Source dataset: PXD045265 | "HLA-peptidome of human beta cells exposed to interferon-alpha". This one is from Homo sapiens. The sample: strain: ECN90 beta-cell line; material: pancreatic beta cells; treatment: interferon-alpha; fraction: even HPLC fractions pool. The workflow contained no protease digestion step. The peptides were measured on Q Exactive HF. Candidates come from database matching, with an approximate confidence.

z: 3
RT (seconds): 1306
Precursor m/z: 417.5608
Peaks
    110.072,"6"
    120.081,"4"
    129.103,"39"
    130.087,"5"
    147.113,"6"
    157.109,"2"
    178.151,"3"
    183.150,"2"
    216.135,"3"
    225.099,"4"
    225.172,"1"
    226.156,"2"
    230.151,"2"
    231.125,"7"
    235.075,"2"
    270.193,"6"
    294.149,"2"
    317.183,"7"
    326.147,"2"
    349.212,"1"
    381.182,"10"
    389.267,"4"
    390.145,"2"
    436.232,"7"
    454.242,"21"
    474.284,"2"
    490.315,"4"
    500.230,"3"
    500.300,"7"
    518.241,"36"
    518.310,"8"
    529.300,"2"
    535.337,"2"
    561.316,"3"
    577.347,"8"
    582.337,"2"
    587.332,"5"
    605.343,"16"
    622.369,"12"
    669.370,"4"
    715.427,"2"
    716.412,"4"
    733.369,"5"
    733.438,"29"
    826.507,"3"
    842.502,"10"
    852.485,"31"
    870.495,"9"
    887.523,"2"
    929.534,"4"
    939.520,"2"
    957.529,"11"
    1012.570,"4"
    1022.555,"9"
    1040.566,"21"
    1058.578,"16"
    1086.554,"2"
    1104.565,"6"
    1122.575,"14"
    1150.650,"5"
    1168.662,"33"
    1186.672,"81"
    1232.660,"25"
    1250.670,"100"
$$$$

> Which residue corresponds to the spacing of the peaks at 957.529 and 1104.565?
The spacing comes out at 147.036. That corresponds to methionine (M) with oxidation, residue mass 147.035.

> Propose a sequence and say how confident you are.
{"RLFTSKHSM(ox)K": "secure"}

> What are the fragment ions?
1250.67 precursor; 129.10 y1-H2O; 518.24 y4; 852.49 b7-H2O; 733.44 b6; 454.24 y4-CH4SO; 1040.57 b9-CH4SO; 605.34 b5; 957.53 b8; 842.50 a7; 381.18 y3; 870.50 b7; 577.35 a5; 518.31 b4; 317.18 y3-CH4SO; 500.30 b4-H2O; 1104.57 b9; 110.07 imm H; 147.11 y1; 270.19 b2; 733.37 y6; 130.09 y1-NH3; 587.33 b5-H2O; 389.27 a3; 669.37 y6-CH4SO; 490.32 a4; 120.08 imm F; 716.41 b6-NH3; 929.53 a8; 500.23 y4-H2O; 294.15 y2; 1086.55 b9-H2O; 715.43 b6-H2O; 230.15 y2-CH4SO; 939.52 b8-H2O; 582.34 y5-CH4SO

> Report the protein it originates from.
Zinc finger protein ZXDC (ZXDC, Q2QGD7), residues 460 to 469.

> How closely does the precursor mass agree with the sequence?
Theoretical m/z = 417.5607, thus error = +0.4 ppm.

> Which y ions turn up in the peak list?
y1, y2, y3, y4 and y6.

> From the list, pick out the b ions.
b2, b4, b5, b6, b7, b8 and b9.